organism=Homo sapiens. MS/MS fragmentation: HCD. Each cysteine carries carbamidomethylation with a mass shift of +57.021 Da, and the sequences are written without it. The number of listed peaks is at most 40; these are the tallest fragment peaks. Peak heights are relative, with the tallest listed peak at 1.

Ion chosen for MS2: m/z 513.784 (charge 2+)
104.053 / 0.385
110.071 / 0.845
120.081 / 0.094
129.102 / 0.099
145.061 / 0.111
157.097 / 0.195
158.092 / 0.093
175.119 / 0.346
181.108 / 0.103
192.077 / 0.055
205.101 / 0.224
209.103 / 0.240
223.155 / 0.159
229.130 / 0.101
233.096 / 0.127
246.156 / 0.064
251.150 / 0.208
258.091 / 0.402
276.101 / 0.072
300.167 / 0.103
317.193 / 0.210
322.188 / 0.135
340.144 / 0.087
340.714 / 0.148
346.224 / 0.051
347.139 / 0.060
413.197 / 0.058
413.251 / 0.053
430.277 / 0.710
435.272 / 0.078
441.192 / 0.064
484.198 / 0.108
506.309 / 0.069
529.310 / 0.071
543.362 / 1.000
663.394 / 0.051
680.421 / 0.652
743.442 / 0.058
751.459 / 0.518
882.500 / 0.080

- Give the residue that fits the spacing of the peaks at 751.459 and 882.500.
  The step is 131.041; methionine (M) has residue mass 131.040 and matches it.

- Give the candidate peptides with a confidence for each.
  #1 [Carbamyl]-TMAHLLAAR, probability 0.99

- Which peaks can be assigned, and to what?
  104.053,imm(M)
110.071,imm(H)
145.061,b(1)
158.092,y(1)-NH3
175.119,y(1)
181.108,int(AH-CO)
209.103,int(AH)
223.155,int(HL-CO)
229.130,y(2)-NH3
246.156,y(2)
251.150,int(HL)
258.091,b(2)-H2O
276.101,b(2)
300.167,y(3)-NH3
317.193,y(3)
322.188,int(AHL)
340.144,int(MAH)
340.714,y(6)++
347.139,b(3)
413.251,y(4)-NH3
430.277,y(4)
435.272,int(AHLL)
484.198,b(4)
543.362,y(5)
663.394,y(6)-NH3
680.421,y(6)
751.459,y(7)
882.500,y(8)

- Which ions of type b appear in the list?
  b1, b2, b3 and b4.